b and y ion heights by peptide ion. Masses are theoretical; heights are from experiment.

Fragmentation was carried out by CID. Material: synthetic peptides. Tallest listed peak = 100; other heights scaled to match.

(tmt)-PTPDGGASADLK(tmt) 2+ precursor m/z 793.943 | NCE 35
(376.276,9) y1
(428.271,15) b2
(489.360,70) y2
(525.323,1) b3
(580.311,4) y10^2
(604.387,4) y3
(640.350,100) b4
(675.424,2) y4
(697.372,3) b5
(754.393,2) b6
(762.456,12) y5
(825.430,2) b7
(833.493,2) y6
(890.514,2) y7
(912.462,1) b8
(947.536,98) y8
(983.500,2) b9
(1062.563,4) y9
(1098.526,54) b10
(1159.616,24) y10
(1211.611,5) b11
(1260.663,2) y11

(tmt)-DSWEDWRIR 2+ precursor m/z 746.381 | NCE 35
(288.203,2) y2
(315.695,5) y4^2
(345.197,17) b1
(432.229,3) b2
(444.304,1) y3
(530.770,2) y7^2
(574.286,37) y8^2
(602.783,3) b7^2
(618.308,5) b3
(630.383,74) y4
(659.325,11) b8^2
(862.378,100) b5
(874.453,1) y6
(1048.457,2) b6
(1060.532,1) y7
(1147.564,13) y8
(1204.558,2) b7
(1317.642,5) b8

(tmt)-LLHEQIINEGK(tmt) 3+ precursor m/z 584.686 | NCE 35
(297.202,1) b3^2
(338.695,1) y4^2
(361.724,4) b4^2
(376.276,3) y1
(425.753,66) b5^2
(433.297,33) y2
(451.779,1) y6^2
(456.338,2) b2
(482.295,100) b6^2
(515.808,2) y7^2
(538.837,31) b7^2
(562.340,18) y3
(593.397,5) b3
(595.858,18) b8^2
(660.380,45) b9^2
(676.383,47) y4
(688.890,4) b10^2
(722.440,6) b4
(789.467,23) y5
(850.498,3) b5
(902.551,4) y6
(963.582,3) b6
(1076.667,2) b7

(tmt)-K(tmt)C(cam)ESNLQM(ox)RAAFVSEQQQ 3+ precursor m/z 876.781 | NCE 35
(438.754,5) b3^2
(532.236,2) y4
(539.292,5) b5^2
(582.294,2) y10^2
(587.428,5) b1
(595.834,5) b6^2
(619.268,7) y5
(655.812,2) y11^2
(659.863,5) b7^2
(718.337,3) y6
(733.381,5) b8^2
(747.459,30) b2
(776.383,3) y13^2
(811.431,8) b9^2
(833.404,8) y14^2
(846.950,13) b10^2
(865.405,13) y7
(882.469,5) b11^2
(936.442,3) y8
(956.003,43) b12^2
(963.533,2) b4
(1005.537,100) b13^2
(1007.479,3) y9
(1049.053,23) b14^2
(1077.576,2) b5
(1113.574,52) b15^2
(1163.580,8) y10
(1177.604,65) b16^2
(1190.660,2) b6
(1241.633,37) b17^2
(1310.616,2) y11

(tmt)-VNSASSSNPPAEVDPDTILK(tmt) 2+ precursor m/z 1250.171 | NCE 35
(376.276,8) y1
(443.282,1) b2
(489.360,8) y2
(530.314,3) b3
(601.351,4) b4
(602.444,3) y3
(688.383,5) b5
(703.492,25) y4
(762.430,3) y12^2
(775.415,4) b6
(818.518,2) y5
(862.447,9) b7
(862.967,3) y14^2
(915.571,100) y6
(949.999,2) y16^2
(976.490,65) b8
(1029.034,2) y18^2
(1030.598,12) y7
(1073.542,5) b9
(1129.667,8) y8
(1170.595,2) b10
(1258.709,1) y9
(1329.746,3) y10
(1370.675,8) b12
(1426.799,7) y11
(1469.743,8) b13
(1523.852,45) y12
(1584.770,63) b14
(1637.895,5) y13
(1724.927,4) y14
(1796.850,9) b16
(1811.959,1) y15
(1898.991,3) y16